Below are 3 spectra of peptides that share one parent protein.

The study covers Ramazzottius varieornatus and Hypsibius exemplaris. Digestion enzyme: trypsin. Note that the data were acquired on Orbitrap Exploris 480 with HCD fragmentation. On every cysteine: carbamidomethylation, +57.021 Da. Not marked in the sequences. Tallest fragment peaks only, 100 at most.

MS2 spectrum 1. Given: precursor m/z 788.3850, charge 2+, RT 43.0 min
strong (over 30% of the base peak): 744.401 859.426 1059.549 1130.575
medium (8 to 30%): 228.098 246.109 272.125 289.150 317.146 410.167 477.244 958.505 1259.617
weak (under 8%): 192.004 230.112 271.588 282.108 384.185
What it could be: {"STGAEATVDPAVTSNR": 0.99}
Annotated peaks:
* 477.24 = y4
* 744.40 = y7
* 859.43 = y8
* 958.51 = y9
* 1059.55 = y10
* 1130.58 = y11
* 1259.62 = y12
* 246.11 = b3
* 317.15 = b4
* 228.10 = b3-H2O
* 289.15 = a4
* 230.11 = int(TGA)
* 272.13 = int(AEA)

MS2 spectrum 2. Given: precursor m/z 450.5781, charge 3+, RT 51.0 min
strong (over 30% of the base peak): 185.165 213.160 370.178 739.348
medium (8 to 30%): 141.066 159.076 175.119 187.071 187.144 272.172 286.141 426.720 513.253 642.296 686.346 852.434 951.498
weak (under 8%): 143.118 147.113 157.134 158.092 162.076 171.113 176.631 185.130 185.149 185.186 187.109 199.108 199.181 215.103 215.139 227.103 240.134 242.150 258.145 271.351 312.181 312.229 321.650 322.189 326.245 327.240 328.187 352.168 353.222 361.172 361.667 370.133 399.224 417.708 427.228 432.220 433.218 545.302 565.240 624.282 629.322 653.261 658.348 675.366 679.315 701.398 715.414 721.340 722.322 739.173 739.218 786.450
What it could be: {"ADVIVIPESNHR": 0.99}
Annotated peaks:
* 175.12 = y1
* 312.18 = y2
* 513.25 = y4
* 642.30 = y5
* 321.65 = y5 2+
* 739.35 = y6
* 370.18 = y6 2+
* 852.43 = y7
* 426.72 = y7 2+
* 951.50 = y8
* 187.07 = b2
* 286.14 = b3
* 399.22 = b4
* 158.09 = y1-NH3
* 624.28 = y5-H2O
* 721.34 = y6-H2O
* 722.32 = y6-NH3
* 361.17 = y6-H2O 2+
* 361.67 = y6-NH3 2+
* 159.08 = a2
* 258.15 = a3
* 675.37 = precursor 2+
* 185.17 = int(VI-CO)
* 187.11 = int(DV-CO)
* 199.11 = int(PE-CO)
* 213.16 = int(VI)
* 215.10 = int(DV)
* 227.10 = int(PE)
* 312.23 = int(VIV)
* 326.25 = int(IVI)
* 328.19 = int(DVI)
* 565.24 = int(PESNH)

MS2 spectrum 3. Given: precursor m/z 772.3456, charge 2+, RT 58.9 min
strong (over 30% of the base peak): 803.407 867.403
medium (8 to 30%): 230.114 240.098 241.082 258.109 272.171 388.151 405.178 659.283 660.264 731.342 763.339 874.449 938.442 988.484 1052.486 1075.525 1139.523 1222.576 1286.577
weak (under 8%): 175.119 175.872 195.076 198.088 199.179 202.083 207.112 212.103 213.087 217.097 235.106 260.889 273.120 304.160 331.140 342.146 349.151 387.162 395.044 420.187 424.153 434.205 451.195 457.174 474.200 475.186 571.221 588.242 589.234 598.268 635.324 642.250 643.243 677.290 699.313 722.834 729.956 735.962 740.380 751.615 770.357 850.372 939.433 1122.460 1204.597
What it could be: {"QEFSNAPATFM(+15.99)ER": 0.99}
Annotated peaks:
* 175.12 = y1
* 304.16 = y2
* 451.20 = y3
* 598.27 = y4
* 699.31 = y5
* 770.36 = y6
* 867.40 = y7
* 434.21 = y7 2+
* 938.44 = y8
* 1052.49 = y9
* 1139.52 = y10
* 1286.58 = y11
* 258.11 = b2
* 405.18 = b3
* 677.29 = b6
* 803.41 = y7-CH4SO
* 850.37 = y7-NH3
* 874.45 = y8-CH4SO
* 988.48 = y9-CH4SO
* 1075.53 = y10-CH4SO
* 240.10 = b2-H2O
* 241.08 = b2-NH3
* 388.15 = b3-NH3
* 474.20 = b4-H2O
* 475.19 = b4-NH3
* 588.24 = b5-H2O
* 659.28 = b6-H2O
* 660.26 = b6-NH3
* 230.11 = a2
* 763.34 = precursor-H2O 2+
* 202.08 = int(SN)
* 207.11 = int(FS-CO)
* 217.10 = int(FS-H2O)
* 235.11 = int(FS)
* 273.12 = int(SNA)
* 331.14 = int(FSN-H2O)
* 349.15 = int(FSN)
* 420.19 = int(FSNA)
* 424.15 = int(FM(+15.99)E)

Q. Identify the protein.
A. Laminin subunit alpha (RvY_12864-1, A0A1D1VTH3, Ramazzottius varieornatus).